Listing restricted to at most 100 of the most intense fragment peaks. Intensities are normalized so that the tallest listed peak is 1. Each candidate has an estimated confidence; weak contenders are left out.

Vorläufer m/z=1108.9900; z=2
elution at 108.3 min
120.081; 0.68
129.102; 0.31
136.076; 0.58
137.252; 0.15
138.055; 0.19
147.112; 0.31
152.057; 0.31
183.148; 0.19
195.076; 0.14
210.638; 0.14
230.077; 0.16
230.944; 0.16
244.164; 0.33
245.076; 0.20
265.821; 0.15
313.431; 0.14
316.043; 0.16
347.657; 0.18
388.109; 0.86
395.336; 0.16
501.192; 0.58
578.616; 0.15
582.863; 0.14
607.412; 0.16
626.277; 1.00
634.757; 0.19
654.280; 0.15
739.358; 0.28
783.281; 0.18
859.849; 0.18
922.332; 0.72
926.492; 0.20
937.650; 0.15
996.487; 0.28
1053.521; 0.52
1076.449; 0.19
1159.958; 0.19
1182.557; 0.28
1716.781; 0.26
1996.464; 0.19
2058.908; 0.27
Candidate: [+43.0058]-DDNIC[+57.0215]NFLEGGSLIGGSDYK
Conf.: 99%
Mods: carbamylation on the N-terminus and carbamidomethylation on C5
Elemental formula: C93H141N25O36S
Share of listed intensity explained: 58%
Bond coverage: 9 of 19
From protein: AP-3 complex subunit sigma-2 (AP3S2, P59780)
Residues: 43-62
Precursor neutral mass: 2215.965 Da
What each peak is: 120.081: imm F, 129.102: y1-H2O+, 136.076: imm Y, 147.112: y1+, 230.077: DN internal, 388.109: b3+, 501.192: b4+, 626.277: y6+, 739.358: y7+, 922.332: b7+, 996.487: y10+, 1053.521: y11+, 1182.557: y12+, 1716.781: y16+

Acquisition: This one is from Homo sapiens. Proteins were proteolysed with trypsin. Fragmentation mode: HCD.